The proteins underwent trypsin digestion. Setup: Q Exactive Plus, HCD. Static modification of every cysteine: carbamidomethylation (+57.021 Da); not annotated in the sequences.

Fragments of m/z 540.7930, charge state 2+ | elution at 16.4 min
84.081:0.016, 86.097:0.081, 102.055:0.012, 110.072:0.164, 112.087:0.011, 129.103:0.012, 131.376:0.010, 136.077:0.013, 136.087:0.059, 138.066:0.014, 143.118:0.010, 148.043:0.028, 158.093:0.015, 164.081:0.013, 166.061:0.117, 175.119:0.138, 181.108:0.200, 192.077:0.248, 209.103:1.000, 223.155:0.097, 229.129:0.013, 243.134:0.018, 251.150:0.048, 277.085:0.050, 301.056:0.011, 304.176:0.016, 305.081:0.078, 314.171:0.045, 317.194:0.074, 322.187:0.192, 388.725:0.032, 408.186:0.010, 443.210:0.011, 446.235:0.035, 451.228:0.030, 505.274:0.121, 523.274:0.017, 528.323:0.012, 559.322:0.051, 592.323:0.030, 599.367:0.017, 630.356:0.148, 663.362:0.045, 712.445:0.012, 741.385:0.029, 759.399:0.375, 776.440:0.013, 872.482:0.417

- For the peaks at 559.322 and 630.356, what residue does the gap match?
  A gap of 71.034 fits alanine (A), residue mass 71.037.

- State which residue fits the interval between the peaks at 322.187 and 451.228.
  The two peaks differ by 129.041; this matches glutamate (E), residue mass 129.043.

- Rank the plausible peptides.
  AHIEAIEAAR
Posterior probability: 99%

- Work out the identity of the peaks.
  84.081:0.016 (none), 86.097:0.081 (immonium L/I), 102.055:0.012 (immonium E), 110.072:0.164 (immonium H), 112.087:0.011 (immonium R-NH3), 129.103:0.012 (none), 131.376:0.010 (none), 136.077:0.013 (none), 136.087:0.059 (none), 138.066:0.014 (none), 143.118:0.010 (none), 148.043:0.028 (none), 158.093:0.015 (y1-NH3+), 164.081:0.013 (none), 166.061:0.117 (none), 175.119:0.138 (y1+), 181.108:0.200 (a2+), 192.077:0.248 (none), 209.103:1.000 (b2+), 223.155:0.097 (int. HI-CO), 229.129:0.013 (y2-NH3+), 243.134:0.018 (int. IE), 251.150:0.048 (int. HI), 277.085:0.050 (none), 301.056:0.011 (none), 304.176:0.016 (b3-H2O+), 305.081:0.078 (none), 314.171:0.045 (int. IEA), 317.194:0.074 (y3+), 322.187:0.192 (b3+), 388.725:0.032 (none), 408.186:0.010 (none), 443.210:0.011 (int. EAIE), 446.235:0.035 (y4+), 451.228:0.030 (b4+), 505.274:0.121 (y9++), 523.274:0.017 (none), 528.323:0.012 (none), 559.322:0.051 (y5+), 592.323:0.030 (none), 599.367:0.017 (none), 630.356:0.148 (y6+), 663.362:0.045 (none), 712.445:0.012 (none), 741.385:0.029 (y7-H2O+), 759.399:0.375 (y7+), 776.440:0.013 (none), 872.482:0.417 (y8+)

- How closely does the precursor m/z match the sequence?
  m/z calculated: 540.7935. Resulting error: -0.8 ppm.

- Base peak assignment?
  Assignment for m/z 209.103: b2+, i.e. the first 2 residues (AH), charge 1+.

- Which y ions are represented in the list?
  y1, y3, y4, y5, y6, y7, y8 and y9.